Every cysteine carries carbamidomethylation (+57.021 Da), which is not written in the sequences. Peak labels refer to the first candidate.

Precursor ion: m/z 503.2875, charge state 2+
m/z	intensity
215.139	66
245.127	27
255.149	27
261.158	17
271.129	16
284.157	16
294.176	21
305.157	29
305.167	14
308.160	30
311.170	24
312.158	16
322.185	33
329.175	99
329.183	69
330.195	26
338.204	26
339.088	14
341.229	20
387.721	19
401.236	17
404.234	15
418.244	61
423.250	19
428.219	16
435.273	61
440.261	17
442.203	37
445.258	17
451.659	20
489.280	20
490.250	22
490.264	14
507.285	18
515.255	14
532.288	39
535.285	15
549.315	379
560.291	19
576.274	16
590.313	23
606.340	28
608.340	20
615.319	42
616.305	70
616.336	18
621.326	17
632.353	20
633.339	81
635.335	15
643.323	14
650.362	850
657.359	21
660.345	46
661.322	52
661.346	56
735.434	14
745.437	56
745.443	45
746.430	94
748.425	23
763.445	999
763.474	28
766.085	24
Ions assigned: [(215.139, "a(2)"), (261.158, "int(LF)"), (305.157, "y(2)-NH3"), (311.170, "int(LTN-H2O)"), (322.185, "y(2)"), (329.183, "int(LTN)"), (338.204, "b(3)-H2O"), (418.244, "y(3)-NH3"), (435.273, "y(3)"), (532.288, "y(4)-NH3"), (549.315, "y(4)"), (632.353, "y(5)-H2O"), (633.339, "y(5)-NH3"), (650.362, "y(5)"), (745.437, "y(6)-H2O"), (763.445, "y(6)")]
Proposed peptides:
* EILTNLFR (confidence 99%)
Modifications: none
Chemical formula: C46H76N12O13
Theoretical neutral mass: 1004.5655 Da
Precursor mass error: -5.0 ppm
Matched intensity: 69%
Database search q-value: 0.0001
Protein match: ABC1 family protein C10F6.14c (SPAC10F6.14c, O42653)
Protein positions: 321-328
Taxon: Schizosaccharomyces pombe

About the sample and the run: Taxon: Schizosaccharomyces pombe 927. Anti-cMyc immunoprecipitation from mitochondria (Mg2+), short SDS-PAGE migration, Coomassie staining, in-gel trypsin digestion; nanoElute C18 Aurora column 100 min gradient, timsTOF Pro PASEF DDA, m/z 100-1700. Proteolysis was carried out with trypsin. The spectra were recorded on timsTOF Pro.